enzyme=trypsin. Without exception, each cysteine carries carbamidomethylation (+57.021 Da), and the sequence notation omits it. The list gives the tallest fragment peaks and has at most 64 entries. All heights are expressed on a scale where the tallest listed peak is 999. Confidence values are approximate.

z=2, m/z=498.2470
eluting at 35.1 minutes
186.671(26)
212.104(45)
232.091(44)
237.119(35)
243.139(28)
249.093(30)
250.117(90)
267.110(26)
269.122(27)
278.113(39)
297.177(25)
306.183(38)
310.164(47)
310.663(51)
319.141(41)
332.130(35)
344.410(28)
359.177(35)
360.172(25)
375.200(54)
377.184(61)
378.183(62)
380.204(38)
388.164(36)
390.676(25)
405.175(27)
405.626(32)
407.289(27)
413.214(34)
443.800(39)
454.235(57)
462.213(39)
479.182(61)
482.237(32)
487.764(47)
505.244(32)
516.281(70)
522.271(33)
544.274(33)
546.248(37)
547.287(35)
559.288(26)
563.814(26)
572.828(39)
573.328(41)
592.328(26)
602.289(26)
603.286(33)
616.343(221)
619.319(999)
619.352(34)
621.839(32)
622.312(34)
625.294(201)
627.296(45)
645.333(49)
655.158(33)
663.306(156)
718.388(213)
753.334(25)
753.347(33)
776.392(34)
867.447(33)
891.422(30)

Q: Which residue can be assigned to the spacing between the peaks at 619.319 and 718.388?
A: Between the peaks lies a gap of 99.069, matching valine (V), for which the residue mass is 99.068.

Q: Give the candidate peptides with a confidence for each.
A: NYVPFAER
Match probability: 0.95

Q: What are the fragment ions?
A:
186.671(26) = ?
212.104(45) = ?
232.091(44) = ?
237.119(35) = ?
243.139(28) = ?
249.093(30) = ?
250.117(90) = a2+
267.110(26) = ?
269.122(27) = ?
278.113(39) = b2+
297.177(25) = ?
306.183(38) = ?
310.164(47) = y5++
310.663(51) = ?
319.141(41) = ?
332.130(35) = ?
344.410(28) = ?
359.177(35) = b3-H2O+
360.172(25) = ?
375.200(54) = y3+
377.184(61) = b3+
378.183(62) = ?
380.204(38) = ?
388.164(36) = ?
390.676(25) = ?
405.175(27) = ?
405.626(32) = ?
407.289(27) = ?
413.214(34) = ?
443.800(39) = ?
454.235(57) = ?
462.213(39) = ?
479.182(61) = ?
482.237(32) = ?
487.764(47) = ?
505.244(32) = y4-NH3+
516.281(70) = ?
522.271(33) = y4+
544.274(33) = ?
546.248(37) = ?
547.287(35) = ?
559.288(26) = ?
563.814(26) = ?
572.828(39) = ?
573.328(41) = ?
592.328(26) = ?
602.289(26) = y5-NH3+
603.286(33) = b5-H2O+
616.343(221) = ?
619.319(999) = y5+
619.352(34) = ?
621.839(32) = ?
622.312(34) = ?
625.294(201) = ?
627.296(45) = ?
645.333(49) = ?
655.158(33) = ?
663.306(156) = ?
718.388(213) = y6+
753.334(25) = ?
753.347(33) = ?
776.392(34) = ?
867.447(33) = ?
891.422(30) = ?